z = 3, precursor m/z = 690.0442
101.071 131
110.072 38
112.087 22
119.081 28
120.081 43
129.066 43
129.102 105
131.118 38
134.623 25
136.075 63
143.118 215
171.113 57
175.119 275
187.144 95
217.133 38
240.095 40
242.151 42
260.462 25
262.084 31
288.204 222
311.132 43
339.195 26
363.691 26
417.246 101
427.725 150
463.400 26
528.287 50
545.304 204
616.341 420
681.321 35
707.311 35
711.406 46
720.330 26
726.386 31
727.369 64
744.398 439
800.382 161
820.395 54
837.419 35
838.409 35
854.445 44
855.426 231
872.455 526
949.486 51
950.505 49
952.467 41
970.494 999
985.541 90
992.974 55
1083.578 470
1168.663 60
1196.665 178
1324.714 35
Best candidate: AVGVRLDSGDLLQQAQEIR - 99%
Molecular formula: C87H150N28O30 | Calculated mass: 2067.1073 Da | Share of listed intensity explained: 78% | Protein match: Nicotinate phosphoribosyltransferase (NAPRT, Q6XQN6) | Position in protein: 314-332 | Species: Homo sapiens
Peaks accounted for:
- 970.494: b_10
- 872.455: y_7
- 1083.578: b_11
- 744.398: y_6
- 616.341: y_5
- 175.119: y_1
- 855.426: y_7-NH3
- 288.204: y_2
- 143.118: a_2
- 545.304: y_4
- 1196.665: b_12
- 427.725: y_7-H2O 2+
- 101.071: imm(Q)
- 417.246: y_3
- 985.541: y_8
- 727.369: y_6-NH3
- 1168.663: a_12
- 171.113: b_2
- 854.445: y_7-H2O
- 242.151: internal-LQ
- 1324.714: b_13
- 726.386: y_6-H2O
- 112.087: imm(R-NH3)

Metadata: The sample was prepared from Homo sapiens. Sample details: run type: fraction series; material: kidney cortex biopsy, pooled; fraction: gel slice 13. Proteolytic enzyme: trypsin. Instrument used: Q Exactive HF.